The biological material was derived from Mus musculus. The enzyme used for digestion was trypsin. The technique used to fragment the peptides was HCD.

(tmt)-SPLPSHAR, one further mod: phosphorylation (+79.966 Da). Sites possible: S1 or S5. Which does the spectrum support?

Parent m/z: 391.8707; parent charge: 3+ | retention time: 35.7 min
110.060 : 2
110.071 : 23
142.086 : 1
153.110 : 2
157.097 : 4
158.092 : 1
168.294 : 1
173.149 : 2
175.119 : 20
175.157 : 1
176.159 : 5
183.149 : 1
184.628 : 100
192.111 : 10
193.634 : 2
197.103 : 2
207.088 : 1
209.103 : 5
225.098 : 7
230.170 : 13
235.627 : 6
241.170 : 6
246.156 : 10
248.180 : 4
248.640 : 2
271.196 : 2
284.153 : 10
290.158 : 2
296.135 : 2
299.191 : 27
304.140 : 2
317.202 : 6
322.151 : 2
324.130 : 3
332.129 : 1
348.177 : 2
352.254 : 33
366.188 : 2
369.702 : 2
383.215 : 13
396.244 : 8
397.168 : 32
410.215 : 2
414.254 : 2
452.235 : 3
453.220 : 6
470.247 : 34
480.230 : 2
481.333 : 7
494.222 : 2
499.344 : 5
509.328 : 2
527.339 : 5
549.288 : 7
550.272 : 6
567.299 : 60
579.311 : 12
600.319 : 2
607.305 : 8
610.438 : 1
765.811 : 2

Compatible with b1 at 397.168, y4 at 470.247 and y5 at 567.299: S1. Not compatible: S5. With the modification at S1, the peptide reads (tmt)-S(ph)PLPSHAR.

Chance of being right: 99%
Fragment assignments: {"110.071": "imm. H", "158.092": "y1-NH3", "175.119": "y1", "192.111": "y3 2+", "197.103": "int. SH-CO", "207.088": "int. SH-H2O", "209.103": "int. HA", "225.098": "int. SH", "230.170": "whole tag", "235.627": "y4 2+", "246.156": "y2", "284.153": "y5 2+", "296.135": "int. SHA", "304.140": "int. PSH-H2O", "322.151": "int. PSH", "366.188": "y3-NH3", "383.215": "y3", "396.244": "b2-H3PO4", "397.168": "b1", "452.235": "y4-H2O", "453.220": "y4-NH3", "470.247": "y4", "494.222": "b2", "509.328": "b3-H3PO4", "549.288": "y5-H2O", "550.272": "y5-NH3", "567.299": "y5", "579.311": "a3", "607.305": "b3"}